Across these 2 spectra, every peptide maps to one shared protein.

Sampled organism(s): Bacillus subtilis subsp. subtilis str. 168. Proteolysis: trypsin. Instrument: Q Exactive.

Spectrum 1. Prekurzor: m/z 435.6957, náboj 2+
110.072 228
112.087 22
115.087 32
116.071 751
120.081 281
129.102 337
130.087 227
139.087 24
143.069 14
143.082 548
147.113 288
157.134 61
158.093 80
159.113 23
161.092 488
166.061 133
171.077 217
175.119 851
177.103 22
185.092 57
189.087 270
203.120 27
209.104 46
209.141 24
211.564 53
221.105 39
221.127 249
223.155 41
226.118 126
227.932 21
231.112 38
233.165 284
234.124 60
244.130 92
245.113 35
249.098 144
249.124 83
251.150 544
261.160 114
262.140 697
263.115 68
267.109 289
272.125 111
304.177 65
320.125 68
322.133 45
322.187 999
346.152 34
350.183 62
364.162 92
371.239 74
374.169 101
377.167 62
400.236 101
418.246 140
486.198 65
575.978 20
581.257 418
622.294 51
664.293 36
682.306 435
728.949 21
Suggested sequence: STTFGDDK
Probability: 0.99
Explained peaks: 120.081 = Imm-F; 129.102 = y1-H2O; 130.087 = y1-NH3; 147.113 = y1; 161.092 = a2; 171.077 = b2-H2O; 189.087 = b2; 244.130 = y2-H2O; 245.113 = y2-NH3; 262.140 = y2; 272.125 = b3-H2O; 320.125 = int FGD; 377.167 = y3; 581.257 = y5; 664.293 = y6-H2O; 682.306 = y6

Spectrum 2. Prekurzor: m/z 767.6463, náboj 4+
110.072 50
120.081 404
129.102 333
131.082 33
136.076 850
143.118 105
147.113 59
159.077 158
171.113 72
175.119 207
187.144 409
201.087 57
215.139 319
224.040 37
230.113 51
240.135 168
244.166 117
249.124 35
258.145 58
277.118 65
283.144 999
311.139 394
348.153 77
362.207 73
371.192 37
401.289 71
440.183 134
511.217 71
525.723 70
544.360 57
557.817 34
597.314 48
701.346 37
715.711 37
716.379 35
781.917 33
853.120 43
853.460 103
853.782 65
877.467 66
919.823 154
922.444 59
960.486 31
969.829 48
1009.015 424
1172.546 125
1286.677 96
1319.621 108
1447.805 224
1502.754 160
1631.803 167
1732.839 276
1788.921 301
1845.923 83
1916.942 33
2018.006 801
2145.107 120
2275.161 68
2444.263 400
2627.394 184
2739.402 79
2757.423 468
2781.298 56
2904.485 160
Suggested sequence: YFEALGLEKPMPEDGYRGEDIIAIGKR
Probability: 0.99
Explained peaks: 120.081 = Imm-F; 136.076 = Imm-Y; 143.118 = int LG-CO; 171.113 = int LG; 175.119 = y1; 201.087 = int EA; 240.135 = int EK-H2O; 249.124 = int FE-CO; 258.145 = int EK; 277.118 = int FE; 283.144 = a2; 311.139 = b2; 348.153 = int FEA; 371.192 = int EALG; 440.183 = b3; 511.217 = b4; 544.360 = y5; 715.711 = y19^3; 781.917 = y14^2; 853.120 = y23^3; 853.460 = y23^3 M+1; 919.823 = y25^3; 922.444 = b25^3; 960.486 = y17^2; 1009.015 = y18^2; 1447.805 = y13; 1788.921 = y16; 2145.107 = y19; 2444.263 = y22; 2739.402 = y25-H2O; 2757.423 = y25; 2904.485 = y26

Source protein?
Arginine--tRNA ligase (argS, P46906).

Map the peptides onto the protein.
YFEALGLEKPMPEDGYRGEDIIAIGKR (187-213), STTFGDDK (296-303).

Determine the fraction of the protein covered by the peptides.
Sequence coverage: 35/556 residues, 6%.